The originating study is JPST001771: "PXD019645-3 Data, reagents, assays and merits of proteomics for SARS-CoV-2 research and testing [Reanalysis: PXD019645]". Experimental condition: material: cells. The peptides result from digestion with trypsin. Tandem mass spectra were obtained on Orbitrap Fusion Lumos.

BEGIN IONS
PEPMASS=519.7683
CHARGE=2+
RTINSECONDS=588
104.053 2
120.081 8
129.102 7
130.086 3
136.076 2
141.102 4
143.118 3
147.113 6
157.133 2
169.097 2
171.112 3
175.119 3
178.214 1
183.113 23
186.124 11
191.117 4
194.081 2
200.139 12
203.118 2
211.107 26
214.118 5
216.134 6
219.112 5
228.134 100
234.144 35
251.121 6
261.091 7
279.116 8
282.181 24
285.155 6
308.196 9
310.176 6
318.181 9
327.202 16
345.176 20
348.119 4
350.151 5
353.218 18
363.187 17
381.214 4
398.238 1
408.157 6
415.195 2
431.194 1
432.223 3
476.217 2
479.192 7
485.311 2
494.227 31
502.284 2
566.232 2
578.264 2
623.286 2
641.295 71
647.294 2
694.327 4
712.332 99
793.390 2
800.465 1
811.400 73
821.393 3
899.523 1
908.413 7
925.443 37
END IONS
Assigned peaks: 228.134 is b2+; 712.332 is y6+; 811.400 is y7+; 641.295 is y5+; 925.443 is y8+; 234.144 is y2+; 494.227 is y4+; 211.107 is b2-NH3+; 345.176 is y3-H2O+; 363.187 is y3+; 327.202 is b3+; 200.139 is a2+; 186.124 is internal NV-CO; 318.181 is internal VAF; 120.081 is imm(F); 279.116 is internal FM; 261.091 is internal ME; 129.102 is y1-H2O+; 908.413 is y8-NH3+; 479.192 is internal AFME; 408.157 is internal FME; 216.134 is y2-H2O+; 147.113 is y1+; 251.121 is internal FM-CO; 310.176 is b3-NH3+; 285.155 is internal NVA; 219.112 is internal AF; 214.118 is internal NV; 350.151 is internal AFM; 381.214 is b4-NH3+; 694.327 is y6-H2O+; 348.119 is internal MES; 191.117 is internal AF-CO; 432.223 is internal NVAF; 171.112 is internal VA; 130.086 is y1-NH3+; 143.118 is internal VA-CO; 476.217 is y4-H2O+; 623.286 is y5-H2O+; 104.053 is imm(M); 793.390 is y7-H2O+; 398.238 is b4+
Plausible peptides:
- LNVAFMESK | 0.99
Elemental formula: C46H75N11O14S
Theoretical neutral mass: 1037.5216 Da
Explained intensity: 86%
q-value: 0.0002
Precursor neutral mass: 1037.522 Da
Stretches of unproven order: none